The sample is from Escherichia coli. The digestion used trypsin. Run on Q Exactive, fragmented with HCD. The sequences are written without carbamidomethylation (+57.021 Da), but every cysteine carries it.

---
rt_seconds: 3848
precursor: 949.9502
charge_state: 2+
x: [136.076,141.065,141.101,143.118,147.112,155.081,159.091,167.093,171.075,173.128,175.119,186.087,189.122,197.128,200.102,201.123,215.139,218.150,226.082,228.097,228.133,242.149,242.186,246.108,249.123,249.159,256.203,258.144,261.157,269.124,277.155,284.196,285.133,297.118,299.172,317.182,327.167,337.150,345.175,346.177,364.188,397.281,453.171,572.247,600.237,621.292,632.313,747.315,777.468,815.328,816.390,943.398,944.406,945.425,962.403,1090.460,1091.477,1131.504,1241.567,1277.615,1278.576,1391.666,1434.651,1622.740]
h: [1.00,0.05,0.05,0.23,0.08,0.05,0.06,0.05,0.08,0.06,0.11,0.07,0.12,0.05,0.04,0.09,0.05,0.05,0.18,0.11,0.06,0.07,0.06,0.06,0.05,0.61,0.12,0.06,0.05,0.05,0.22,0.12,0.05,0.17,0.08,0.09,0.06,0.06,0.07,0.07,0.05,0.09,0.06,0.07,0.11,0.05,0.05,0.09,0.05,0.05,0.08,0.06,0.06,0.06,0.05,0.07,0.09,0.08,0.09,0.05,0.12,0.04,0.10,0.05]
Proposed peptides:
#1 YLSTGVFGEEHFSQGAGI (99%)
Mods: none
Elemental formula: C86H123N21O28
Monoisotopic mass: 1897.8846 Da
Precursor mass error: +0.6 ppm
Share of listed intensity explained: 53%
Cleavages seen: 9 of 17
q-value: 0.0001
Protein: Cysteine synthase B (cysM, P16703)
Residues: 286-303
Measured neutral mass: 1897.886 Da
Residues whose order the peaks leave open: Y1-L2, G5-V6, G8-E9, H11-Q14, G15-A16, G17-I18
Labelled peaks:
136.076  imm(Y)
173.128  int LS-CO
186.087  int QG
189.122  y_2
201.123  int LS
228.097  int STG-H2O
242.149  y_3-H2O
246.108  int STG
249.159  a_2
258.144  int TGV
277.155  b_2
285.133  int HF
299.172  y_4-H2O
317.182  y_4
345.175  int STGV
346.177  b_3-H2O
364.188  b_3
453.171  int GEEH
816.390  y_8
945.425  y_9
1131.504  y_11
1278.576  y_12
1434.651  y_14
1622.740  y_16